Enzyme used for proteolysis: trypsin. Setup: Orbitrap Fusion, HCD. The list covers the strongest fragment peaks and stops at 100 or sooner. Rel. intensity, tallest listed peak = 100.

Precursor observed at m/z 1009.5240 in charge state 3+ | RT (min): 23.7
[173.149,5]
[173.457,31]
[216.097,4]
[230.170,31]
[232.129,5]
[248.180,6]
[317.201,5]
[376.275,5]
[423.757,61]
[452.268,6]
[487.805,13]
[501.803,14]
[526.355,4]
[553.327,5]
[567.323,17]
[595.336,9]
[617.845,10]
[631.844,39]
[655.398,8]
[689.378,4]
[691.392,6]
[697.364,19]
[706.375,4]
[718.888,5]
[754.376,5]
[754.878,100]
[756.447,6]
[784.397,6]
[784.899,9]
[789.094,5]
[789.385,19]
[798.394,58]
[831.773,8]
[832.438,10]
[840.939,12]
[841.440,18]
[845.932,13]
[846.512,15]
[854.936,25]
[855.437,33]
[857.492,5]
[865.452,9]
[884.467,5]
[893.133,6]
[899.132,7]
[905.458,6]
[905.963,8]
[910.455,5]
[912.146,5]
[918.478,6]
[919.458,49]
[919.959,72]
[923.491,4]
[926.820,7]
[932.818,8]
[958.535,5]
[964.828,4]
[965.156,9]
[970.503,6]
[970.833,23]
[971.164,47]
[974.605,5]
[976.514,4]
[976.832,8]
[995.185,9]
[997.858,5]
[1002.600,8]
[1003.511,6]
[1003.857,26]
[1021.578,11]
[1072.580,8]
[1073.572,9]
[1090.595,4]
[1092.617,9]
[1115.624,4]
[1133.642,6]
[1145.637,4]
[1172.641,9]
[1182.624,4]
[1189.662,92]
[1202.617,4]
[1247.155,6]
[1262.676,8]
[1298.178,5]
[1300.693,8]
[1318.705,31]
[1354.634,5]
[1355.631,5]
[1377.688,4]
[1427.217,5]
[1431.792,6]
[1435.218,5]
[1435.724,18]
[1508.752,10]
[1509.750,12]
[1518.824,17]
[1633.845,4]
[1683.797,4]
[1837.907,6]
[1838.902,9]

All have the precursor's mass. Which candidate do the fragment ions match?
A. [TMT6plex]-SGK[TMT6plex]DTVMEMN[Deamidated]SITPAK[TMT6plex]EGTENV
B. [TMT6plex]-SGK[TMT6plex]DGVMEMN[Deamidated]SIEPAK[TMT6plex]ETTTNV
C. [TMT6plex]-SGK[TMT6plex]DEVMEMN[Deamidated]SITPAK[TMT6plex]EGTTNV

It is B, [TMT6plex]-SGK[TMT6plex]DGVMEMN[Deamidated]SIEPAK[TMT6plex]ETTTNV. Matches among the b and y ions: 4 for A, 27 for B and 5 for C.

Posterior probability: 0.99
Matched peaks: {"internal TN": 216.097, "whole tag": 230.170, "y(2)": 232.129, "b(1)": 317.201, "b(4)^2+": 423.757, "b(5)^2+": 452.268, "b(6)^2+": 501.803, "internal PAK[TMT6plex]": 526.355, "b(7)^2+": 567.323, "y(9)^2+": 595.336, "b(8)^2+": 631.844, "internal EPAK[TMT6plex]": 655.398, "b(9)^2+": 697.364, "b(10)^2+": 754.878, "internal PAK[TMT6plex]ET": 756.447, "b(11)-H2O^2+": 789.385, "b(11)^2+": 798.394, "b(12)-H2O^2+": 845.932, "b(4)": 846.512, "b(12)^2+": 854.936, "b(12)^2+ iso1": 855.437, "internal PAK[TMT6plex]ETT": 857.492, "b(13)-H2O^2+": 910.455, "b(13)^2+": 919.458, "b(13)^2+ iso1": 919.959, "a(6)": 974.605, "b(6)": 1002.600, "b(15)^2+": 1003.511, "precursor-NH3^3+": 1003.857, "y(7)": 1021.578, "y(8)": 1092.617, "b(7)-H2O": 1115.624, "b(7)": 1133.642, "y(9)-NH3": 1172.641, "y(9)": 1189.662, "b(8)": 1262.676, "y(10)-H2O": 1300.693, "y(10)": 1318.705, "y(11)": 1431.792, "b(10)": 1508.752, "b(10) iso1": 1509.750, "y(12)": 1518.824, "y(13)": 1633.845, "b(13)": 1837.907, "b(13) iso1": 1838.902}